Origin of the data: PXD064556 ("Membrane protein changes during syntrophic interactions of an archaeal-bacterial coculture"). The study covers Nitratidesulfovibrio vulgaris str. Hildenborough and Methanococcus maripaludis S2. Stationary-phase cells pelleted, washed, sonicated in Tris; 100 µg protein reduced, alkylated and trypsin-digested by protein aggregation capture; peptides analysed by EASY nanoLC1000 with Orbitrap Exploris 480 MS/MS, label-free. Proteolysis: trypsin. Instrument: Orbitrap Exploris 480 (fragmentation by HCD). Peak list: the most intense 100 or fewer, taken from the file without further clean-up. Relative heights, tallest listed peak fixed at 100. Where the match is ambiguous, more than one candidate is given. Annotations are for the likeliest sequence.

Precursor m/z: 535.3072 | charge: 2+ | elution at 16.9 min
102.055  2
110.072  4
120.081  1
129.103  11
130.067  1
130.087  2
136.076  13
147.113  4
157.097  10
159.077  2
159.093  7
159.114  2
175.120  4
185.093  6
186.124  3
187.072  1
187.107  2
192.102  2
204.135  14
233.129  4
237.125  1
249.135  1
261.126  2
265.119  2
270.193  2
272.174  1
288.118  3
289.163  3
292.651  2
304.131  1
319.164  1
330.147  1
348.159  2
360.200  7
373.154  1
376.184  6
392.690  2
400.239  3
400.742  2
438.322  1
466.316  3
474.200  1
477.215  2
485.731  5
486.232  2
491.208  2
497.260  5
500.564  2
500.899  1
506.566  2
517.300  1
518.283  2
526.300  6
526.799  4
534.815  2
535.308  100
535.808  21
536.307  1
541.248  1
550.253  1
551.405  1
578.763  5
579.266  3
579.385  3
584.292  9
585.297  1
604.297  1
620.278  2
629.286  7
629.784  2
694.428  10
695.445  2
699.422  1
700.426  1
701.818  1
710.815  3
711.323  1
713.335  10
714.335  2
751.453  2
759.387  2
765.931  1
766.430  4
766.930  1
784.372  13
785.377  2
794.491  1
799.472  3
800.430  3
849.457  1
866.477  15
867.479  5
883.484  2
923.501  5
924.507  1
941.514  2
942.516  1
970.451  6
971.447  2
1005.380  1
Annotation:
m/z 129.103: y1-H2O+
m/z 130.087: y1-NH3+
m/z 147.113: y1+
m/z 186.124: y2-H2O+
m/z 187.107: y2-NH3+
m/z 204.135: y2+
m/z 270.193: b2+
m/z 319.164: y3+
m/z 376.184: y4+
m/z 438.322: a4+
m/z 466.316: b4+
m/z 491.208: y5+
m/z 526.300: parent-H2O++
m/z 526.799: parent-H2O++ M+1
m/z 535.308: parent++
m/z 535.808: parent++ M+1
m/z 536.307: parent++ M+2
m/z 604.297: y6+
m/z 694.428: b6+
m/z 751.453: b7+
m/z 849.457: b8-NH3+
m/z 866.477: b8+
m/z 867.479: b8+ M+1
m/z 923.501: b9+
m/z 924.507: b9+ M+1
Likeliest peptide: RLPVLDGN(+0.98)GK [high]
PTMs: deamidation on N8 | Chemical formula: C46H80N14O15 | Precursor mass error: +6.6 ppm | Intensity explained: 50% | Bond coverage: 7 of 9